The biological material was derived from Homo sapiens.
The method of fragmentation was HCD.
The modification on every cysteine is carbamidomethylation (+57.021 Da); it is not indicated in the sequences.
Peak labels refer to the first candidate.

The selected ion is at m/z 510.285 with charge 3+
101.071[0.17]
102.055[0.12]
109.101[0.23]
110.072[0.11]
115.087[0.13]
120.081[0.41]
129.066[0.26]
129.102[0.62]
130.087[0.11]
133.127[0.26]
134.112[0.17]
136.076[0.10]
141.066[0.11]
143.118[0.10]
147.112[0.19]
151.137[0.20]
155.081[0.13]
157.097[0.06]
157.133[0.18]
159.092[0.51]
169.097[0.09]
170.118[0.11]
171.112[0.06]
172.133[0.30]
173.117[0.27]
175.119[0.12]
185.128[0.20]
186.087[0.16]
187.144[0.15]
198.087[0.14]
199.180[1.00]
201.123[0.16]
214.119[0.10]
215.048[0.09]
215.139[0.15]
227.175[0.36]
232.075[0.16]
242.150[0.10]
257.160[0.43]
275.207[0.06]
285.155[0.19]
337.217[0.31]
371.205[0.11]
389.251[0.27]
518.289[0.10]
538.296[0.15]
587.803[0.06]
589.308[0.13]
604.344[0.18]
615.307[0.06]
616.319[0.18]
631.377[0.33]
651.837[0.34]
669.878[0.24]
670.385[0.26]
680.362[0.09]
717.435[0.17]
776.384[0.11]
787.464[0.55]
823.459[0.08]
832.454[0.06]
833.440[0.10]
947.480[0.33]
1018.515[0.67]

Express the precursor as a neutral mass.
1527.833 Da, obtained as 3 × (m/z − 1.00728).

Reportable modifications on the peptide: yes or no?
Negative.

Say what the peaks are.
147.112 = y1+ +K | 275.207 = y2+ +K | 389.251 = y3+ +N | 604.344 = y5+ +NT | 717.435 = y6+ +I | 832.454 = y7+ +D | 947.480 = y8+ +D | 1018.515 = y9+ +A | 587.803 = y11++ +GV | 616.319 = y12++ +G | 651.837 = y13++ +A | 227.175 = b2+ +LL | 129.102 = y1-H2O+ | 130.087 = y1-NH3+ | 199.180 = a2+ | 186.087 = int. AGG | 214.119 = int. GGV | 242.150 = int. LAG | 285.155 = int. AGGV

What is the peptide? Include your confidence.
LLAGGVADDINTNKK, 99%

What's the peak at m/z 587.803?
Assignment for m/z 587.803: y11++, i.e. the last 11 residues (GVADDINTNKK), charge 2+.

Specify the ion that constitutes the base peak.
m/z: 199.180 | Ion: a2+ | Description: the first 2 residues (LL), charge 1+, minus CO

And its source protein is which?
Disks large-associated protein 5 (DLGAP5, Q15398), residues 728 to 742.